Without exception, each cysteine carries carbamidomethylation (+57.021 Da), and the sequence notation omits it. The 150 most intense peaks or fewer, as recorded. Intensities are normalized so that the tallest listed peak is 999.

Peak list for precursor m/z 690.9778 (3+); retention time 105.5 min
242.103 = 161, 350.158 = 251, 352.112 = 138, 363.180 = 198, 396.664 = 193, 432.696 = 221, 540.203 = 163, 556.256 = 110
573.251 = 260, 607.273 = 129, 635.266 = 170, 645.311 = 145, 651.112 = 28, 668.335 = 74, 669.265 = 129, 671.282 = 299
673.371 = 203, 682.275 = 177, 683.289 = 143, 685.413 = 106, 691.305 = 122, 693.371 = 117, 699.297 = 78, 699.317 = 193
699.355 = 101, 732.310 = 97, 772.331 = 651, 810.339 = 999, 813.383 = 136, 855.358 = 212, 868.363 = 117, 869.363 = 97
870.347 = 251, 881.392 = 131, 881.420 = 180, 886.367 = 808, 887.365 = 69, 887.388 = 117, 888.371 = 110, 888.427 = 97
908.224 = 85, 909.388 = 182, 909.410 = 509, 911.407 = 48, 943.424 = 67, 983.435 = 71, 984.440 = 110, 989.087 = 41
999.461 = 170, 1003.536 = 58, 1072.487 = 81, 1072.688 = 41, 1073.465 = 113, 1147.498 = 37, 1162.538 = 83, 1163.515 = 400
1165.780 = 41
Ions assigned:
* 396.664 = b8-18(2+)
* 556.256 = y4
* 573.251 = y9-17(2+)
* 671.282 = y5
* 682.275 = b7
* 772.331 = y6
* 810.339 = b8
* 868.363 = y7-18
* 869.363 = y7-18 13C
* 886.367 = y7
* 887.365 = y7 13C
* 887.388 = y15-18(2+)
* 909.410 = b9
* 999.461 = y8
* 1072.487 = b10
* 1162.538 = y9
Peptide matches:
#1 AAHETGDQVYLNTDYSMR 90%
Modifications: none
Monoisotopic mass: 2069.9113 Da
Precursor mass error: +0.1 ppm
Explained intensity: 47%
Protein match: chitinase (LOC116043514, A0A8D0AGS5)
Order not fixed by the main ion series: A1-D7, Y15-R18

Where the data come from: Protein cleavage by trypsin. Instrument = timsTOF Pro.